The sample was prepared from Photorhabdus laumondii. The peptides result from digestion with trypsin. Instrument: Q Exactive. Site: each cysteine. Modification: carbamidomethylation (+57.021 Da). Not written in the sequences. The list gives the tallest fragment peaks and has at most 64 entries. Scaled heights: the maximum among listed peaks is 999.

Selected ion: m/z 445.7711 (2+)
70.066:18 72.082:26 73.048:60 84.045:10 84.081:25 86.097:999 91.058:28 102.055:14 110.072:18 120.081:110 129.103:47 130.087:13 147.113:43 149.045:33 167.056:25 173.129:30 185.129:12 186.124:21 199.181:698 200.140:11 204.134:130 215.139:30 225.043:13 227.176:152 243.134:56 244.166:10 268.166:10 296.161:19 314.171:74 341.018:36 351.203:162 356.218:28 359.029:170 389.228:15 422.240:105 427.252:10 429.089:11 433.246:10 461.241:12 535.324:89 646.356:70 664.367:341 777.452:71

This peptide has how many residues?
The peptide has 8 residues.

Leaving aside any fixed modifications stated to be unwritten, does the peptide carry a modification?
No modification to report.

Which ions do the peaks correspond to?
84.05 (E-H2O immonium), 84.08 (K-NH3 immonium), 86.10 (L/I immonium), 102.06 (E immonium), 120.08 (F immonium), 129.10 (y1-H2O), 130.09 (y1-NH3), 147.11 (y1), 185.13 (int LA), 186.12 (y2-H2O), 199.18 (a2), 204.13 (y2), 215.14 (int IE-CO), 227.18 (b2), 243.13 (int IE), 268.17 (y5++), 296.16 (int ELA-H2O), 314.17 (int ELA), 351.20 (y3), 356.22 (b3), 389.23 (y7++), 422.24 (y4), 427.25 (int IELA), 461.24 (int ELAF), 535.32 (y5), 646.36 (y6-H2O), 664.37 (y6), 777.45 (y7)

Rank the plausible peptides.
{"LIELAFGK": "99%"}

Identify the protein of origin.
Type II toxin-antitoxin system RatA family toxin (GPY51_17165, A0A6L9JME5), residues 114 to 121.

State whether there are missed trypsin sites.
Missed cleavages: none.

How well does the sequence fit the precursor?
Using the theoretical m/z of 445.7709, one obtains an error of +0.4 ppm.

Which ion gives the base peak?
It is L/I immonium at m/z 86.097: the immonium ion of leucine or isoleucine.